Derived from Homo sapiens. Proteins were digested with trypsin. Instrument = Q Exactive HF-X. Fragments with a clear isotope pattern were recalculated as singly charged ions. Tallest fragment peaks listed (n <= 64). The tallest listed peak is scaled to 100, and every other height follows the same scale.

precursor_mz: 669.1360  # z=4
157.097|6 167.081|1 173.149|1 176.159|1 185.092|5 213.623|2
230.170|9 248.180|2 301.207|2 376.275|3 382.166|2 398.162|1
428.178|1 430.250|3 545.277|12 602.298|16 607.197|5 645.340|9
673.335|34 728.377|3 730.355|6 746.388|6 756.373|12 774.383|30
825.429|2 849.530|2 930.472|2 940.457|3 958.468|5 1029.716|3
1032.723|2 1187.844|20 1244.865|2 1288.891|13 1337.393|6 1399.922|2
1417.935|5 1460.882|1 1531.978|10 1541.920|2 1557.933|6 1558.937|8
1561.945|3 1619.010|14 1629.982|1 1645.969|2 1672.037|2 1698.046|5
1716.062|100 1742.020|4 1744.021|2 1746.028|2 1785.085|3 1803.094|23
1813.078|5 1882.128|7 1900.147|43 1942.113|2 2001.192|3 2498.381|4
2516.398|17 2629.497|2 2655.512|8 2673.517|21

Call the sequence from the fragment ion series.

Since the precursor at m/z 669.1360 has charge 4+, its neutral mass is 2672.515 Da.

y ions: C-terminus first, starting mass water plus a proton (19.018):
y1 376.275: +357.257 = K(+229.16)
y? 1187.844: +811.569 = a gap (residues unknown)
y? 1288.891: +101.047 = T
y? 1417.935: +129.044 = E
y? 1531.978: +114.043 = N
y? 1619.010: +87.032 = S
y? 1716.062: +97.052 = P
y? 1803.094: +87.032 = S
y? 1900.147: +97.053 = P
y? 2001.192: +101.045 = T
From the end of the y ladder to the whole peptide (MH+): 672.33 = a gap (residues unknown)

Start at 1.007 (a proton) and follow the b series from the N-terminus:
b1 301.207: +300.200 = A with the terminal +229.16
b2 430.250: +129.043 = E
b3 545.277: +115.027 = D
b4 602.298: +57.021 = G
b5 673.335: +71.037 = A
b6 774.383: +101.048 = T
b8 958.468: +184.085 = a gap (could be P + S, in either order)

These singly charged ions give only part of the sequence: [+229.1629]-AEDGATPSPSNET{811.569}K[+229.1629].

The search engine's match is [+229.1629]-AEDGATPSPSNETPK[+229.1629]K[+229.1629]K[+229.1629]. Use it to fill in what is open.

811.569: PK[+229.1629]K[+229.1629], 811.569 by calculation
Whole peptide: calculated 2672.516 Da, measured 2672.515.

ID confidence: 99%
Ion assignments:
- y9, 1716.06
- y11, 1900.15
- b5, 673.34
- b6, 774.38
- y10, 1803.09
- parent, 2673.52
- y4, 1187.84
- b4, 602.30
- y8, 1619.01
- y5, 1288.89
- b3, 545.28
- b6-H2O, 756.37
- y7, 1531.98
- tag ion, 230.17
- a5, 645.34
- y11-H2O, 1882.13
- a6, 746.39
- internal PS-CO, 157.10
- y6, 1417.94
- b8, 958.47
- internal PS, 185.09
- y9-H2O, 1698.05
- y10-H2O, 1785.09
- b8-H2O, 940.46
- y1, 376.28
- b2, 430.25
- y12, 2001.19
- b1, 301.21
- a8, 930.47
- y6-H2O, 1399.92
- y9-H2O++, 849.53
- internal PSNE, 428.18
- internal PS-H2O, 167.08